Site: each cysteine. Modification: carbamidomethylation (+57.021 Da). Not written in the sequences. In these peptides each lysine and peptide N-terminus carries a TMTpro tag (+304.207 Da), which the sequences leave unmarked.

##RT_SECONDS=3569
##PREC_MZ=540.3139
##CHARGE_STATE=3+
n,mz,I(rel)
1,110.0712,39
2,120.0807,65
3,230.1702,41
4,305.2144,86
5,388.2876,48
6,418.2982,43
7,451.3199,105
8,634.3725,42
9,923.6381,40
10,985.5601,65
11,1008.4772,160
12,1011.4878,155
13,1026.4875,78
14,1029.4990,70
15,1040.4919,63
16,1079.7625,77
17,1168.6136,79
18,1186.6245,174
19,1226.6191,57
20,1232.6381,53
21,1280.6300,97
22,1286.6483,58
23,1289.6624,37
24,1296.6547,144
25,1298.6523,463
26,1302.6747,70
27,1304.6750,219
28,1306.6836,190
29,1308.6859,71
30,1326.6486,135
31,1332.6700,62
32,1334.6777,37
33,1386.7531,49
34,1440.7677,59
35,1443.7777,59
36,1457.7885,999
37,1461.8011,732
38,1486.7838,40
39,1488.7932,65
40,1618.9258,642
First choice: not identified

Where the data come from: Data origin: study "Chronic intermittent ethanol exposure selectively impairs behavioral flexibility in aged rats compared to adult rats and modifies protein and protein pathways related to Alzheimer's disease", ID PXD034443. The origin of the sample is Rattus norvegicus. Young adult (8 weeks) and aged (70 weeks) rats received ethanol or water by gavage every other day ten times, then were tested for spatial memory and behavioral flexibility. Hippocampal proteomes and phosphoproteomes were compared between ethanol- and water-treated rats within each age group using TMTpro multiplexing, with one plex per age group fractionated into many runs. Protein digestion was performed with trypsin. Instrument used: Q Exactive HF.